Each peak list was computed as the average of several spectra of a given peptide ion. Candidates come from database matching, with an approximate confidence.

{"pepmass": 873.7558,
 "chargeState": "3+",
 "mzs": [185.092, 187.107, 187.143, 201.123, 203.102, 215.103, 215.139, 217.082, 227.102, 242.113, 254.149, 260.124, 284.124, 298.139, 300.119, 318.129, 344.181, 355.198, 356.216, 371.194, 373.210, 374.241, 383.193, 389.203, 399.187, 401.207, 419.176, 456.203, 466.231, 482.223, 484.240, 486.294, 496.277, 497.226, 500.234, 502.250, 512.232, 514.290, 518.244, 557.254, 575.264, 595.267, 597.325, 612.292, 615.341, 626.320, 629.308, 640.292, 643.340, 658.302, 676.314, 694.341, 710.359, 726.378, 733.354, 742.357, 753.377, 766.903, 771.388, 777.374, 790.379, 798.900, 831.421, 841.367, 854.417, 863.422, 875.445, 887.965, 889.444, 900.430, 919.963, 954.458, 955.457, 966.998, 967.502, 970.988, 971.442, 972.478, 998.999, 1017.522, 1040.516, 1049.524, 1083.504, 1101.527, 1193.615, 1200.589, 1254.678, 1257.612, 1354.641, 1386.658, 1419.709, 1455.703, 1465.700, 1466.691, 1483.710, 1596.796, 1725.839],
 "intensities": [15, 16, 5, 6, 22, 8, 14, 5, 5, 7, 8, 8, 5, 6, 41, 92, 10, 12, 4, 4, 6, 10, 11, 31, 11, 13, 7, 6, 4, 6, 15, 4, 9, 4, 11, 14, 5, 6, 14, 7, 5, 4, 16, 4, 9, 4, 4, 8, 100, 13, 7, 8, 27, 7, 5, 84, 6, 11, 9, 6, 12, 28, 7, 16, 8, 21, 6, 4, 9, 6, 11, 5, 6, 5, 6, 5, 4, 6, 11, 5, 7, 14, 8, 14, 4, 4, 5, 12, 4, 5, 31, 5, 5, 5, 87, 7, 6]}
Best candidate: TTDVTGTIELPEGVEM(cam)VM(ox)PGDNIK
Certainty: fairly confident
Molecular formula: C110H183N27O42S2 | Calculated monoisotopic mass: 2618.2455 Da | Explained intensity: 39% | Backbone bonds with an ion: 10 of 23 | Order not shown by the fragments: V4-T5, I8-E12, G13-M16, P19-D21, N22-K24
Fragment ions: {"185.092": "b2-H2O", "203.102": "b2", "242.113": "int TGT-H2O", "260.124": "int TGT", "284.124": "int PEG", "300.119": "b3-H2O", "318.129": "b3", "344.181": "int TIE", "356.216": "int IEL", "373.210": "int TGTI", "374.241": "y3", "383.193": "int PEGV", "399.187": "b4-H2O", "401.207": "int GTIE", "500.234": "b5-H2O", "512.232": "int PEGVE", "518.244": "b5", "557.254": "b6-H2O", "575.264": "b6", "595.267": "y10-NH3(2+)", "626.320": "y6-NH3", "643.340": "y6", "658.302": "b7-H2O", "676.314": "b7", "726.378": "y7-CH4SO", "771.388": "b8-H2O", "790.379": "y7", "889.444": "y8", "900.430": "b9-H2O", "972.478": "y17(2+)", "1257.612": "b12"}

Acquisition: The biological source of the sample is Escherichia coli. The spectra were recorded with HCD fragmentation.